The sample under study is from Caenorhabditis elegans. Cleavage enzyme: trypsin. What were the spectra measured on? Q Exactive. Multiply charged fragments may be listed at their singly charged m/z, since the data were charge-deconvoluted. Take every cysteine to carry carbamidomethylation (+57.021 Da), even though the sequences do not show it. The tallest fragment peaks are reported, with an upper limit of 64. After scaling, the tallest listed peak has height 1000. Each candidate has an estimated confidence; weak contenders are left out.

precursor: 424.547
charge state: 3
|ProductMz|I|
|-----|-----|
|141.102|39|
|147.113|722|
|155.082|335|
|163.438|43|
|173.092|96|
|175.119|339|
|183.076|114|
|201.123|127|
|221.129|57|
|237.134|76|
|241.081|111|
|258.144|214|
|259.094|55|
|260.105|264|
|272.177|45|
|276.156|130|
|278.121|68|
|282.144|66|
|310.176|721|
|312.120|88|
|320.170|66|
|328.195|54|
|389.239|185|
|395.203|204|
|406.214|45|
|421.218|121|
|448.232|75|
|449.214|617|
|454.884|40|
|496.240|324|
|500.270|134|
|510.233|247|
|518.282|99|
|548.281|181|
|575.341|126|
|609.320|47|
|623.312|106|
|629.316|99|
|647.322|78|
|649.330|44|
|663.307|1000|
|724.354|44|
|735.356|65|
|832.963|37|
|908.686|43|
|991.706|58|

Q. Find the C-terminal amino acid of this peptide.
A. Lysine (K)

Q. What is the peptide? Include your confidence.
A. RYEVDIAN(deam)YK
Reliability: very strong

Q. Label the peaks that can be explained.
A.
147.113: y1
310.176: y2
496.240: y4
609.320: y5
724.354: y6
320.170: b2
449.214: b3
548.281: b4
663.307: b5
421.218: a3

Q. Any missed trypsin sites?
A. Missed after R1; count 1.

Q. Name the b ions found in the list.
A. b2, b3, b4 and b5.